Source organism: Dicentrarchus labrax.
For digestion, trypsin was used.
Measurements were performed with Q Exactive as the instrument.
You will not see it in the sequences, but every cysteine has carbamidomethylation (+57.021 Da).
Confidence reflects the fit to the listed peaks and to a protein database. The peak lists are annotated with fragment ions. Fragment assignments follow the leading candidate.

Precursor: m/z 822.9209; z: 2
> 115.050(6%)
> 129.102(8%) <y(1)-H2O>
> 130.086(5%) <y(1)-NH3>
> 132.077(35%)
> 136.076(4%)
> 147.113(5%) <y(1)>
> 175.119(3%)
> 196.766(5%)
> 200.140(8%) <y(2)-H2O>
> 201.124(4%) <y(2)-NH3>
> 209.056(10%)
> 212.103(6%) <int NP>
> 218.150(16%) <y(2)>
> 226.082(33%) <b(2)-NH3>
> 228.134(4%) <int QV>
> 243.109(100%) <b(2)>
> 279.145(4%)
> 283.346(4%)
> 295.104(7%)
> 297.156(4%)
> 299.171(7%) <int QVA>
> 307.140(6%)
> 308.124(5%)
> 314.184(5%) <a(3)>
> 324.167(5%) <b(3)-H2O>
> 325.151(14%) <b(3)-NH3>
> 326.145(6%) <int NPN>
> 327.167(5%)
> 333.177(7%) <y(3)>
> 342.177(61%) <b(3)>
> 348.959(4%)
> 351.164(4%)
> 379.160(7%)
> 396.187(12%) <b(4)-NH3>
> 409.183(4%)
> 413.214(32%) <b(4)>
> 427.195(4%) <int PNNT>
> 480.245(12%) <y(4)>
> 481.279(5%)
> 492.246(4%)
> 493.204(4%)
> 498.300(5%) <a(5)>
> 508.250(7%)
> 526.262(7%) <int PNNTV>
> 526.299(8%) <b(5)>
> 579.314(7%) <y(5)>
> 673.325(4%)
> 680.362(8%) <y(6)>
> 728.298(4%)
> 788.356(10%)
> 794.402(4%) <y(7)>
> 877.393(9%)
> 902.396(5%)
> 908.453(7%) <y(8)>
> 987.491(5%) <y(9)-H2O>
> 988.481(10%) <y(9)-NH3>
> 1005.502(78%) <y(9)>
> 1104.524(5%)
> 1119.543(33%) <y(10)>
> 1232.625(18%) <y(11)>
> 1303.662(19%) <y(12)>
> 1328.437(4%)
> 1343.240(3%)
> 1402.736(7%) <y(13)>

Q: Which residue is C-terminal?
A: K (lysine).

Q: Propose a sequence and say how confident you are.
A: NQVALNPNNTVFDAK (0.99)

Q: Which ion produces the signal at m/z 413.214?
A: The peak at m/z 413.214 belongs to b(4), i.e. the first 4 residues (NQVA), charge 1+.

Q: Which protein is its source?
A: Heat shock protein family A (Hsp70) member 8b (hspa8b, A0A8C4H2L7), residues 57 to 71.

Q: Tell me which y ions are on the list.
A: y1, y2, y3, y4, y5, y6, y7, y8, y9, y10, y11, y12 and y13.